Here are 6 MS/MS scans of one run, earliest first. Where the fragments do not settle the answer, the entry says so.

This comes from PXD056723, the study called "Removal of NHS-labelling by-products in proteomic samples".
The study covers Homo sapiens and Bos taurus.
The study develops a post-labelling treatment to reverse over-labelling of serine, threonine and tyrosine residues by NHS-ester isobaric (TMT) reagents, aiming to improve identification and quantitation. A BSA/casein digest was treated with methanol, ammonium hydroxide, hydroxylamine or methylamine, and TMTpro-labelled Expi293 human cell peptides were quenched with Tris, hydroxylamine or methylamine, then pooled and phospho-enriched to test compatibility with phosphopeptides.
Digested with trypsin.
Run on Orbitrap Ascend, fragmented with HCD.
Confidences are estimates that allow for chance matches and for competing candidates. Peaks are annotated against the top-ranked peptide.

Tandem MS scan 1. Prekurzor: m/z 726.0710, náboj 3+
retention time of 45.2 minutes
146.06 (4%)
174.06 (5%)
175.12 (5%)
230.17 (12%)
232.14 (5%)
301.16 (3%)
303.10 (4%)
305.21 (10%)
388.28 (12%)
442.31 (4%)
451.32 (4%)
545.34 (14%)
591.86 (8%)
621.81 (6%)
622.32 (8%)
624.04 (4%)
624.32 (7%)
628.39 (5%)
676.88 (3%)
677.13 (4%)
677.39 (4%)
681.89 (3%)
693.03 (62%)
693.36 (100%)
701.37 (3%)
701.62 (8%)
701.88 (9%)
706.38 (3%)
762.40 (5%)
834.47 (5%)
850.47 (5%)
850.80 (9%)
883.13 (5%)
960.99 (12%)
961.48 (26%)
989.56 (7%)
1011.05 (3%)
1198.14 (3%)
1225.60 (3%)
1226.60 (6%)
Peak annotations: 451.32 (y1 +K(tmtpro)), 989.56 (y6), 677.39 (y3-NH3), 834.47 (y9-H2O²⁺), 545.34 (b5-H3PO4²⁺), 305.21 (intact tag)
Peptide: (tmtpro)-VSPK(tmtpro)S(ph)PPTDQK(tmtpro)
Match confidence: 45%
Close rivals: (tmtpro)-VS(ph)PK(tmtpro)SPPTDQK(tmtpro) [15%]; anything else [40%]

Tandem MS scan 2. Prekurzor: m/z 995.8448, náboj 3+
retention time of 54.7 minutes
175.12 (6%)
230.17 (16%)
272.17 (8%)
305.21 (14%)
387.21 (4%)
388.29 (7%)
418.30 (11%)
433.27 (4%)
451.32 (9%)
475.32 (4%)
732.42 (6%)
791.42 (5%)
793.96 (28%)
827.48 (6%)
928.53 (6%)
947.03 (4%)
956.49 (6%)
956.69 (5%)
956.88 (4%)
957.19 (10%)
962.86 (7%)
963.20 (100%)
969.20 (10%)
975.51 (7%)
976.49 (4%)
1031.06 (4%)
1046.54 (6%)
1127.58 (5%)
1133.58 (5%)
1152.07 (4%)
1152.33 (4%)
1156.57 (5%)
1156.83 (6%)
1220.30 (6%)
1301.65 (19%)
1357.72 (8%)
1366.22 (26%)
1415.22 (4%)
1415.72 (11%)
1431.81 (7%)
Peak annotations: 451.32 (y1 +K(tmtpro)), 827.48 (y5), 928.53 (y6 +T), 793.96 (y9²⁺ +PEK(tmtpro)), 1127.58 (y16²⁺), 418.30 (b1 +(tmtpro)-L), 475.32 (b2 +G), 732.42 (b5 +AGE), 975.51 (b8 +GGE), 1046.54 (b9 +A), 1133.58 (b10 +S), 1301.65 (b12-H3PO4), 1031.06 (b16-H3PO4²⁺), 963.20 (precursor-H3PO4³⁺), 305.21 (intact tag)
Peptide: (tmtpro)-LGAGEGGEASVS(ph)PEK(tmtpro)TSTTSK(tmtpro)
Match confidence: 98%
Close rivals: n/a
Modifications: a TMTpro tag on the N-terminus, phosphorylation on S12, a TMTpro tag on K15 and a TMTpro tag on K21; From protein: Treacle protein (TCOF1, Q13428); Position in protein: 1367-1387; Order not shown by the fragments: A3-E5, G6-E8, V11-S12, P13-K15, S17-S20

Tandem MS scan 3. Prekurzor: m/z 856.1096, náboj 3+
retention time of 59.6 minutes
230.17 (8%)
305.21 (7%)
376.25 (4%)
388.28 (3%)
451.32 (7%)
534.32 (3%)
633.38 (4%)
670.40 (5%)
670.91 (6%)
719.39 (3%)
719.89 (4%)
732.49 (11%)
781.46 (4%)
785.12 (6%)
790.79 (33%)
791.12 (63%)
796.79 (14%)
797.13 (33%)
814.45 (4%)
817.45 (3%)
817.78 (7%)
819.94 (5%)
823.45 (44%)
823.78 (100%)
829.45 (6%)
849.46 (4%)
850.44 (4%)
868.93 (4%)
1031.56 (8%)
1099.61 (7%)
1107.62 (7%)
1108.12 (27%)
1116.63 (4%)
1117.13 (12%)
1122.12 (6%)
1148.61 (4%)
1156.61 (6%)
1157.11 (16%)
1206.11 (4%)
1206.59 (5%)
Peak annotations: 451.32 (y1 +K(tmtpro)), 732.49 (y4 +PAL), 719.39 (y9²⁺), 376.25 (b1 +(tmtpro)-A), 534.32 (b3 +SA), 633.38 (b4 +V), 849.46 (b6 +SE), 670.40 (y9-H3PO4²⁺), 1031.56 (b8-H3PO4), 868.93 (b13-H3PO4²⁺), 823.45 (precursor-H3PO4³⁺), 305.21 (intact tag), 670.91 (y9-H3PO4²⁺ M+1), 719.89 (y9²⁺ M+1), 823.78 (precursor-H3PO4³⁺ M+1)
Peptide: (tmtpro)-ASAVSELS(ph)PRERS(ph)PALK(tmtpro)
Match confidence: 85%
Close rivals: anything else [15%]
Modifications: a TMTpro tag on the N-terminus, phosphorylation on S8, phosphorylation on S13 and a TMTpro tag on K17; From protein: Thyroid hormone receptor-associated protein 3 (THRAP3, Q9Y2W1); Position in protein: 236-252; Order not shown by the fragments: S2-A3, S5-E6, L7-S8, P9-S13, P14-L16

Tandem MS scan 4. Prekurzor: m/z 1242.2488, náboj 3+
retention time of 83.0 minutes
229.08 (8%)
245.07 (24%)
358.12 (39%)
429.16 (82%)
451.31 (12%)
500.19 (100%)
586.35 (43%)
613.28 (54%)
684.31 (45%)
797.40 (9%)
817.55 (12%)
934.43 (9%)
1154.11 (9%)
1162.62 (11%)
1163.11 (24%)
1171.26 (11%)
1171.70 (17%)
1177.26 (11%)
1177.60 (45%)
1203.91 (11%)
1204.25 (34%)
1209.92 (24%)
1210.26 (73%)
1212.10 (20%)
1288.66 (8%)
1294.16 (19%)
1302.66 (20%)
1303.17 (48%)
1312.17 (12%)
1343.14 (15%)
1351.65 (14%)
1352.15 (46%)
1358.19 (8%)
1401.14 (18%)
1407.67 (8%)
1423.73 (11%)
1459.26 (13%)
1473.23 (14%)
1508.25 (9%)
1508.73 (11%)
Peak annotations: 451.31 (y1 +K(tmtpro)), 817.55 (y4 +PLR), 1171.70 (y8), 586.35 (y8²⁺), 229.08 (b2 +(ac)-AD), 358.12 (b3 +E), 429.16 (b4 +A), 500.19 (b5 +A), 613.28 (b6 +L), 684.31 (b7 +A), 797.40 (b8 +L), 1351.65 (y25-H3PO4²⁺), 245.07 (int(DE))
Peptide: (ac)-ADEAALALQPGGS(ph)PSAAGADREAASS(ph)PAGEPLRK(tmtpro)
Match confidence: 50%
Close rivals: (ac)-ADEAALALQPGGS(ph)PS(ph)AAGADREAASSPAGEPLRK(tmtpro) [20%]; (ac)-ADEAALALQPGGSPSAAGADREAAS(ph)S(ph)PAGEPLRK(tmtpro) [10%]; (ac)-ADEAALALQPGGS(ph)PSAAGADREAAS(ph)SPAGEPLRK(tmtpro) [5%]; anything else [15%]
From protein: NAD-dependent protein deacetylase sirtuin-1 (SIRT1, Q96EB6); Position in protein: 2-35

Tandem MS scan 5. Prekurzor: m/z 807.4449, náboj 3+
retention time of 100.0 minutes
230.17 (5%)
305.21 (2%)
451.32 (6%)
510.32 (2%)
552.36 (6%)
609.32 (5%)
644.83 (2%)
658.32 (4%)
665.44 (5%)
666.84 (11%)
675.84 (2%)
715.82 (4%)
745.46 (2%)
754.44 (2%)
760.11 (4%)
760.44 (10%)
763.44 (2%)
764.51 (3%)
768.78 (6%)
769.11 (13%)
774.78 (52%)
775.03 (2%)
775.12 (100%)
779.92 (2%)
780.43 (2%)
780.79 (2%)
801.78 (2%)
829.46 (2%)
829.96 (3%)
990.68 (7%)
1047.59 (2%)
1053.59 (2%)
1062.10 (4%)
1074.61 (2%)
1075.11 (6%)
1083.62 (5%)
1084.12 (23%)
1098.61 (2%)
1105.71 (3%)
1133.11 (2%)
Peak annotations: 451.32 (y1 +K(tmtpro)), 552.36 (y2 +T), 665.44 (y3 +L), 764.51 (y4 +V), 990.68 (y6 +II), 1105.71 (y7 +D), 745.46 (y10²⁺ +RLD), 715.82 (b9²⁺), 609.32 (b8-H3PO4²⁺), 666.84 (b9-H3PO4²⁺), 779.92 (b11-H3PO4²⁺), 829.46 (b12-H3PO4²⁺), 774.78 (precursor-H3PO4³⁺), 801.78 (precursor-NH3³⁺), 305.21 (intact tag), 775.12 (precursor-H3PO4³⁺ M+1), 780.43 (b11-H3PO4²⁺ M+1), 829.96 (b12-H3PO4²⁺ M+1)
Peptide: (tmtpro)-S(ph)TSRDRLDDIIVLTK(tmtpro)
Match confidence: 45%
Close rivals: (tmtpro)-STS(ph)RDRLDDIIVLTK(tmtpro) [35%]; (tmtpro)-ST(ph)SRDRLDDIIVLTK(tmtpro) [15%]
From protein: LysM and putative peptidoglycan-binding domain-containing protein 3 (LYSMD3, Q7Z3D4); Position in protein: 53-67

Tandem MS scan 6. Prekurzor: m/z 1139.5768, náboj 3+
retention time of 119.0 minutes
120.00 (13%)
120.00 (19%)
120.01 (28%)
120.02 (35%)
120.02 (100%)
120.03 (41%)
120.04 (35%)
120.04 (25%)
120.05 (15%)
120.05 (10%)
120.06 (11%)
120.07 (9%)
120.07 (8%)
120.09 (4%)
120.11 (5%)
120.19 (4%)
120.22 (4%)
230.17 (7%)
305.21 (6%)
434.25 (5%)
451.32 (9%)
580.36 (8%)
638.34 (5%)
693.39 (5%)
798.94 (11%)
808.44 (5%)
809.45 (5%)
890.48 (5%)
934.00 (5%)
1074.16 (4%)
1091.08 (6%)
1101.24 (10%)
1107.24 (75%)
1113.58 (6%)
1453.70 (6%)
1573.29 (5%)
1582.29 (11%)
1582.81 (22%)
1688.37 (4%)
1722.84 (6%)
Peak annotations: 451.32 (y1 +K(tmtpro)), 580.36 (y2 +E), 798.94 (y8²⁺), 434.25 (b1 +(tmtpro)-E), 638.34 (b3 +GF), 808.44 (b5 +GL), 1453.70 (b11), 1091.08 (y14-H3PO4²⁺), 1722.84 (b14-H3PO4), 305.21 (intact tag), 809.45 (b5 M+1)
Peptide: (tmtpro)-EGFGLSENPFASLS(ph)PDEQK(tmtpro)DEK(tmtpro)
Match confidence: 50%
Close rivals: (tmtpro)-EGFGLS(ph)ENPFASLSPDEQK(tmtpro)DEK(tmtpro) [20%]; (tmtpro)-EGFGLSENPFAS(ph)LSPDEQK(tmtpro)DEK(tmtpro) [15%]
From protein: Nucleoporin NUP42 (NUP42, O15504); Position in protein: 93-114